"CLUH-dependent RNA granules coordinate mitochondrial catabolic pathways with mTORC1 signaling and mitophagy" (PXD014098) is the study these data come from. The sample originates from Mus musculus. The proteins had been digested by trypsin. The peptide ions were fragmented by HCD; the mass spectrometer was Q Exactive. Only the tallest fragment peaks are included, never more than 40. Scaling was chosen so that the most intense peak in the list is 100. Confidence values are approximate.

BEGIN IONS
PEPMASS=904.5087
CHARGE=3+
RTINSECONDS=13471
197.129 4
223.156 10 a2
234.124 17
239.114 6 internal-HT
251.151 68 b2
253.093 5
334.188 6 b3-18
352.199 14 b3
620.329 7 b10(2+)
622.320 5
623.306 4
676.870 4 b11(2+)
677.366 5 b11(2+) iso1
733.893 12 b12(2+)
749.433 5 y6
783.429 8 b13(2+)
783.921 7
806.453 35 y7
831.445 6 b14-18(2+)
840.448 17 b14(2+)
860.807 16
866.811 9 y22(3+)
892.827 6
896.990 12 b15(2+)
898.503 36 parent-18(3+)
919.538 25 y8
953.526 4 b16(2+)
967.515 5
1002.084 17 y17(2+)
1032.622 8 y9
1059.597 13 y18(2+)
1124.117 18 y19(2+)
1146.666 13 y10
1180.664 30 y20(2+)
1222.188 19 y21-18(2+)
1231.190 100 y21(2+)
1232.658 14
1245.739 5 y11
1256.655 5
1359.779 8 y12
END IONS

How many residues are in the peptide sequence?
Residues: 23.

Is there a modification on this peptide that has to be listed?
No modification to report.

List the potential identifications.
IHTLEDFQRVINVNLIGTFNVIR (99%)